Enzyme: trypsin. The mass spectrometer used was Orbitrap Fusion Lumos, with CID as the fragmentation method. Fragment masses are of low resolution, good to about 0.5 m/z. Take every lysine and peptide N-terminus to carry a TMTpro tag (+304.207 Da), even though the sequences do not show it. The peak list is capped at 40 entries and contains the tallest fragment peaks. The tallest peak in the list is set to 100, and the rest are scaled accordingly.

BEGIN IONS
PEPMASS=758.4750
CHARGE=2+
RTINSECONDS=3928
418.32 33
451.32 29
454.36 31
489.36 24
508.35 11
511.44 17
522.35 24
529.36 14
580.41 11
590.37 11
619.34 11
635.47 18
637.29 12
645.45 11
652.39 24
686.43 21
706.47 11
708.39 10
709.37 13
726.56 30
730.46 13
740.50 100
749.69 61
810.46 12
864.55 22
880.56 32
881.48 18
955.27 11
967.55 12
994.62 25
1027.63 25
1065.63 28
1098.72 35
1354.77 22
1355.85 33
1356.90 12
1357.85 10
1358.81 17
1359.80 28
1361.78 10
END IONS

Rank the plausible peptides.
LAYGTALAK
Reliability: confident

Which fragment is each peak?
* 749.69 = parent-H2O++
* 1098.72 = y(8)+
* 418.32 = b(1)+
* 451.32 = y(1)+
* 1065.63 = b(8)+
* 1027.63 = y(7)+
* 994.62 = b(7)+
* 522.35 = y(2)+
* 489.36 = b(2)+
* 652.39 = b(3)+
* 864.55 = y(6)+
* 635.47 = y(3)+
* 709.37 = b(4)+
* 810.46 = b(5)+
* 706.47 = y(4)+